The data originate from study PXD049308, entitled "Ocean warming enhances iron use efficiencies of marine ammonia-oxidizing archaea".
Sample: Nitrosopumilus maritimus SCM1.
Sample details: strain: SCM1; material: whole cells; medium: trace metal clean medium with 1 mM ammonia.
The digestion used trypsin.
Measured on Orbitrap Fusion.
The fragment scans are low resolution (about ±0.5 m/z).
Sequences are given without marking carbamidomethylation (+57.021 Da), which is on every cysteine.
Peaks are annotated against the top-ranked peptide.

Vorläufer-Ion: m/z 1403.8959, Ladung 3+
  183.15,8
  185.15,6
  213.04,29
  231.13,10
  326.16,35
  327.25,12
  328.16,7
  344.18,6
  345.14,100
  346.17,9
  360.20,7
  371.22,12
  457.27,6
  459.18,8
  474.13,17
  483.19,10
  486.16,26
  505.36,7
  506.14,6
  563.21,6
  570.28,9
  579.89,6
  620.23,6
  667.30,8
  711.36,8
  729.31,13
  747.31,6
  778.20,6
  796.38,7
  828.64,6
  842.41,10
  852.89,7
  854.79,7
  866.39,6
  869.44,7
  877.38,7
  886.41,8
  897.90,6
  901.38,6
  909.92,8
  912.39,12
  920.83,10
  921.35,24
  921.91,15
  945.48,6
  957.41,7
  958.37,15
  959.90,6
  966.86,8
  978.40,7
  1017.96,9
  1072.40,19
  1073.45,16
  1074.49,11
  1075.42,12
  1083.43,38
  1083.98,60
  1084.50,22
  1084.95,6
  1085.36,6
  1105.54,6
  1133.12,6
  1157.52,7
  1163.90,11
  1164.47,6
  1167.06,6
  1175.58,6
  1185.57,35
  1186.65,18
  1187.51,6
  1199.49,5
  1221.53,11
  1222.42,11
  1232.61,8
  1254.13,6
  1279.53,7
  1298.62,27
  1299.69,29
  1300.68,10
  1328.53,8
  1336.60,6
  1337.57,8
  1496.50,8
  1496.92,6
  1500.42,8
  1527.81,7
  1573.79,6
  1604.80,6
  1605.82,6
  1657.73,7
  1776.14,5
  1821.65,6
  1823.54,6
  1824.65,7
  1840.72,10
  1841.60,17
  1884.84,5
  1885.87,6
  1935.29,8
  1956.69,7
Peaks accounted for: y3 (345.14); y7 (778.20); y10 (1164.47); y11 (1221.53); y12 (1336.60); y16 (1840.72); y16^2+ (920.83); y17^2+ (978.40); y19^2+ (1083.43); y20^2+ (1163.90); b6 (729.31); b7 (842.41); b8 (957.41); b9 (1072.40); b13 (1527.81); b15^2+ (886.41); b16 (1884.84); y2-NH3 (231.13); b6-H2O (711.36); a10 (1157.52); b10 or b20^2+ (1185.57); b11 or b22^2+ (1298.62); b9 13C (1073.45); b16 13C (1885.87)
Hits:
1. FVHDDDLDDIINDEDLCPLDPEDYDGDRDTDGCPDN, probability 99%
Protein match: Thrombospondin type 3 repeat (Nmar_1526, A9A4W8); Residues the ladder does not order: F1-D6, I10-D13, E14-D15, P18-L19, P21-Y24, D27-D29, T30-C33, P34-N36